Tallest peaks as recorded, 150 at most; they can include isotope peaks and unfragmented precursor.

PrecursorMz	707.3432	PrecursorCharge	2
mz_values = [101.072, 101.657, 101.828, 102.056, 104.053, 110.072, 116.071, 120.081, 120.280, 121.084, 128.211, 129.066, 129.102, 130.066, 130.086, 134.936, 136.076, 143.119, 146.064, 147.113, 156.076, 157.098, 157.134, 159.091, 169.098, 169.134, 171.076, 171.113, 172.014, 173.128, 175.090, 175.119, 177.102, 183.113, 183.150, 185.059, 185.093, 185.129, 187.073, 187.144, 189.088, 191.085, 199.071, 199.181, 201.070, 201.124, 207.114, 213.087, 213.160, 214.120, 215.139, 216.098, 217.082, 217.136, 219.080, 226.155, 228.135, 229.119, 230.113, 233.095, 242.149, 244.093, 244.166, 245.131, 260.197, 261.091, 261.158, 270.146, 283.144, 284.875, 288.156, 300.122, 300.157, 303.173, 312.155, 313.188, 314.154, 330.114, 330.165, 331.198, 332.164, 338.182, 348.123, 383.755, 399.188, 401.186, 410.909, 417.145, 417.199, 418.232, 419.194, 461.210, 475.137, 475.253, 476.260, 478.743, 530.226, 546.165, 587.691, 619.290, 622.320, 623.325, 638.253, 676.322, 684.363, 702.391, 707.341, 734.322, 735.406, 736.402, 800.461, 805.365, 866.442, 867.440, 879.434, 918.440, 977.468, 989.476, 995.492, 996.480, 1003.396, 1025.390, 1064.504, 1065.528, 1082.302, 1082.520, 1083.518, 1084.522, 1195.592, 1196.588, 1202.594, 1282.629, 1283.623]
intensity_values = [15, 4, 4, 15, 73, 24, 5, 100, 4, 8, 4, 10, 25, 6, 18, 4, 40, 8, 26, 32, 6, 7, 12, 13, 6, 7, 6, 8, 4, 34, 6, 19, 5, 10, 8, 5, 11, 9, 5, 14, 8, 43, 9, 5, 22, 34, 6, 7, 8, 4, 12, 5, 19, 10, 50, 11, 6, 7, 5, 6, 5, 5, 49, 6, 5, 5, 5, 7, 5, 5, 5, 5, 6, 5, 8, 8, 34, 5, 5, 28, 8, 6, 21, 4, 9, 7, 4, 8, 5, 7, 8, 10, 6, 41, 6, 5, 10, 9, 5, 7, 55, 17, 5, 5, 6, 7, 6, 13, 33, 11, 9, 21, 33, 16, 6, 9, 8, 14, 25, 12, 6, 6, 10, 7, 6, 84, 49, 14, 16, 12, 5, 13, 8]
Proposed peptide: MSISEMLFGSSPK
How sure: very high, 99%
Mods: none
Monoisotopic mass: 1412.6680 Da
Bond coverage: 12 of 12
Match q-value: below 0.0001
Neutral mass: 1412.672 Da
Peak identities: y1 at 147.113, y2 at 244.166, y3 at 331.198, y4 at 418.232, y5 at 475.253, y6 at 622.320, y7 at 735.406, y8 at 866.442, y9 at 995.492, y10 at 1082.520, y11 at 1195.592, y12 at 1282.629, b2 at 219.080, b3 at 332.164, b4 at 419.194, y1-H2O at 129.102, y1-NH3 at 130.086, y2-H2O at 226.155, y3-H2O at 313.188, y9-H2O at 977.468, y10-H2O at 1064.504, b2-H2O at 201.070, b3-H2O at 314.154, b4-H2O at 401.186, b5-H2O at 530.226, a2 at 191.085, p++ at 707.341, SP-CO internal at 157.098, SI-CO internal at 173.128, SI-H2O internal at 183.113, SP internal at 185.093, SE-CO internal at 189.088, SE-H2O internal at 199.071, SI internal at 201.124, SE internal at 217.082, ML-CO internal at 217.136, EM-CO internal at 233.095, ML internal at 245.131, EM internal at 261.091, LF internal at 261.158, SIS-H2O internal at 270.146, SIS internal at 288.156, ISE-H2O internal at 312.155, SEM-H2O internal at 330.114, ISE internal at 330.165, SEM internal at 348.123, SISE internal at 417.199, ISEM internal at 461.210, Imm-E at 102.056, Imm-M at 104.053, Imm-F at 120.081, Imm-F isotope at 121.084, y5 isotope at 476.260, y6 isotope at 623.325, y8 isotope at 867.440, y10 isotope at 1083.518, y10 2nd isotope at 1084.522, y11 isotope at 1196.588, y12 isotope at 1283.623

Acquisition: The protease here was trypsin. Fragmentation used: HCD.